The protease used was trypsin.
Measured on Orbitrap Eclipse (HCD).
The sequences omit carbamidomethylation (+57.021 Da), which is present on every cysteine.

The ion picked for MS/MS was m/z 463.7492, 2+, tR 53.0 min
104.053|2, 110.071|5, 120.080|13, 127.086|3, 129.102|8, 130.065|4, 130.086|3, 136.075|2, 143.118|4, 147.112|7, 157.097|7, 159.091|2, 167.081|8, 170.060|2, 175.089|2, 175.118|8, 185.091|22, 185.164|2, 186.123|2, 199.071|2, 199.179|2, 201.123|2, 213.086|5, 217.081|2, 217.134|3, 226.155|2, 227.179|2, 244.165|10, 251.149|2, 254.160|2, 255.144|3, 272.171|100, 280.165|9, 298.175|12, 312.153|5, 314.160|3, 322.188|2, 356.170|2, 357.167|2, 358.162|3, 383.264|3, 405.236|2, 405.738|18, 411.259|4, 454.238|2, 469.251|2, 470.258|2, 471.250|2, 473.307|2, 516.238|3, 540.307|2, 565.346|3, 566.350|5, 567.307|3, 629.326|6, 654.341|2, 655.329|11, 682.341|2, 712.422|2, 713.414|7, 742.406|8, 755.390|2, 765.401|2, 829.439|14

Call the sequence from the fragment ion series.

The precursor at m/z 463.7492 with charge 2+ has a neutral mass of 925.484 Da.

y series (read from the C-terminus; start 19.018, water plus a proton):
y1 175.118: +156.100 = R
y2 272.171: +97.053 = P
y4 516.238: +244.067 = a gap that may be D + E (this step gives no order)
y5 629.326: +113.088 = L/I
y6 742.406: +113.080 = L/I
y7 829.439: +87.033 = S
Taking the last y ion from MH+ leaves 97.05 = P

b ladder, read from the N-terminal end, beginning with a proton (1.007):
b2 185.091: +184.084 = a gap that may be P + S (this step gives no order)
b3 298.175: +113.084 = L/I
b4 411.259: +113.084 = L/I
b5 540.307: +129.048 = E
b6 655.329: +115.022 = D
Final b -> MH+ less water: 253.15 = a gap that may be P + R (this step gives no order)

Spectrum assigned to PSLLEDPR (calc. 925.487 Da). The ladders do not distinguish L from I.

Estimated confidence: 99%
Fragment assignments: 175.118 y1, 272.171 y2, 516.238 y4, 629.326 y5, 742.406 y6, 829.439 y7, 185.091 b2, 298.175 b3, 411.259 b4, 540.307 b5, 655.329 b6, 254.160 y2-H2O, 255.144 y2-NH3, 167.081 b2-H2O, 280.165 b3-H2O, 157.097 a2, 383.264 a4, 201.123 int SL, 213.086 int DP, 358.162 int LED